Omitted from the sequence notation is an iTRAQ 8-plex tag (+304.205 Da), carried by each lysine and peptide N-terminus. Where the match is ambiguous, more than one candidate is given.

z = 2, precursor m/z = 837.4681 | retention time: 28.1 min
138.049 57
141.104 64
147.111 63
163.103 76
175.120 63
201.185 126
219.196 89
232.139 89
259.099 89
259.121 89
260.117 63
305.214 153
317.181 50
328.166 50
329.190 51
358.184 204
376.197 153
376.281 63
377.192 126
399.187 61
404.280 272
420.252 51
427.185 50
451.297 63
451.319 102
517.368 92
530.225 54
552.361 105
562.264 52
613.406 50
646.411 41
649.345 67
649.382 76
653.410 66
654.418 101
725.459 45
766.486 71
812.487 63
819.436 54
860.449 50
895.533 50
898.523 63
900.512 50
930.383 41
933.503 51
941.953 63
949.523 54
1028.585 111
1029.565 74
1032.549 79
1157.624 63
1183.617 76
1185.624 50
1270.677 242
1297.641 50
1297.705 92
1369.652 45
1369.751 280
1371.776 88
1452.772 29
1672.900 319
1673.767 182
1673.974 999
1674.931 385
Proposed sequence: VLEESSPVLVAAR
Posterior probability: 99%
Molecular formula: C67[13C]7H128N19[15N]O23
Intensity explained: 33%
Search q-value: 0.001
Precursor neutral mass: 1672.922 Da
Order not fixed by the main ion series: E4-S5, P7-A12
Annotated peaks: {"y1+": 175.120, "tag ion": 305.214, "a1+": 376.281, "b1+": 404.280, "b2+": 517.368, "b3+": 646.411, "y7+": 725.459, "y8+": 812.487, "b6+": 949.523, "y10+": 1028.585, "y11+": 1157.624, "y12+": 1270.677, "prec+": 1673.974}

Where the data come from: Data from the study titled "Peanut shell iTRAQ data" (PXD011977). organism=Arachis hypogaea. Sample details: run type: fraction series; material: shell; extract: high-pH reversed-phase peptide fraction; itraq channels: mixed treatment conditions. Protease: trypsin. Acquisition instrument: TripleTOF 5600.